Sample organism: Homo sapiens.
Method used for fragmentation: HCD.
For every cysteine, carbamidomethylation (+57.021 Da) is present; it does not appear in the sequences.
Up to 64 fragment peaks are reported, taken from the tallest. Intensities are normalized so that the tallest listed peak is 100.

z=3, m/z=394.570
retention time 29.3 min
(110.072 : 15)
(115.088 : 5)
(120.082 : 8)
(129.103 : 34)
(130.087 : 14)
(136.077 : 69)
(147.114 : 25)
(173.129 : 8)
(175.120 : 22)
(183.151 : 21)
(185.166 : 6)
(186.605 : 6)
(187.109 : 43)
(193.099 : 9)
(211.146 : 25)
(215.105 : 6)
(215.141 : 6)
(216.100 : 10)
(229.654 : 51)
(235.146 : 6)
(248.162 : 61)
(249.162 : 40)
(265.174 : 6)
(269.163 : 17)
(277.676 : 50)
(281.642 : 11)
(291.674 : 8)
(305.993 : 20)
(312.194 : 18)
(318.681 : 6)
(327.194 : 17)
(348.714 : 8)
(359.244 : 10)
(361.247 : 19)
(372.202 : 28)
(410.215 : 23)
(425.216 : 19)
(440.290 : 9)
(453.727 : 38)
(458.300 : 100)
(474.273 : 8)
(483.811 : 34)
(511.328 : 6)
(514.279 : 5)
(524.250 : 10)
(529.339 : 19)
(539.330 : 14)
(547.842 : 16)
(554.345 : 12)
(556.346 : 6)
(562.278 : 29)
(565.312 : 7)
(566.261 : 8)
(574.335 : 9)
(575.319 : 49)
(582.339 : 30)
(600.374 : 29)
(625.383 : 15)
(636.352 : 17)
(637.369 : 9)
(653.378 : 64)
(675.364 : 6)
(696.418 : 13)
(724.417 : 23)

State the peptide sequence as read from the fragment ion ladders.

The neutral mass is 1180.688 Da for the 3+ precursor at m/z 394.570.

y series (read from the C-terminus; start 19.018, water plus a proton):
y1 147.114: +128.096 = K
y2 248.162: +101.048 = T
y3 361.247: +113.085 = L/I
y4 458.300: +97.053 = P
y5 529.339: +71.039 = A
y6 600.374: +71.035 = A
Spacing between the final y ion and MH+: 581.32 = a gap, not read here

b ladder from the N-terminus, baseline proton = 1.007:
b2 216.100: +215.093 = a gap that could be N + T, or Q + S
b3 372.202: +156.102 = R
b5 582.339: +210.137 = a gap that could be L/I + P
b6 653.378: +71.039 = A
b7 724.417: +71.039 = A

These singly charged ions give only part of the sequence: <gap 215.093>R<gap 210.137>AAPLTK. Any L could be I.

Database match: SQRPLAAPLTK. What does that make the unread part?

Gap 215.093 -> SQ (215.091)
Gap 210.137 -> PL (210.137)
Peptide mass: 1180.693 Da (calculated).

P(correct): 0.90
Fragment assignments:
| m/z | ion |
|---|---|
| 458.30 | y4 |
| 653.38 | b6 |
| 248.16 | y2 |
| 229.65 | y4 2+ |
| 129.10 | y1-H2O |
| 483.81 | y9 2+ |
| 582.34 | b5 |
| 600.37 | y6 |
| 372.20 | b3 |
| 211.15 | internal-PL |
| 147.11 | y1 |
| 724.42 | b7 |
| 183.15 | internal-PL-CO |
| 361.25 | y3 |
| 529.34 | y5 |
| 312.19 | internal-PLT |
| 327.19 | b6 2+ |
| 636.35 | b6-NH3 |
| 547.84 | y10 2+ |
| 625.38 | a6 |
| 539.33 | y10-NH3 2+ |
| 130.09 | y1-NH3 |
| 696.42 | a7 |
| 554.35 | a5 |
| 216.10 | b2 |
| 440.29 | y4-H2O |
| 291.67 | b5 2+ |
| 565.31 | b5-NH3 |
| 318.68 | b6-NH3 2+ |
| 265.17 | y5 2+ |
| 215.14 | internal-LT |
| 186.61 | b3 2+ |
| 511.33 | y5-H2O |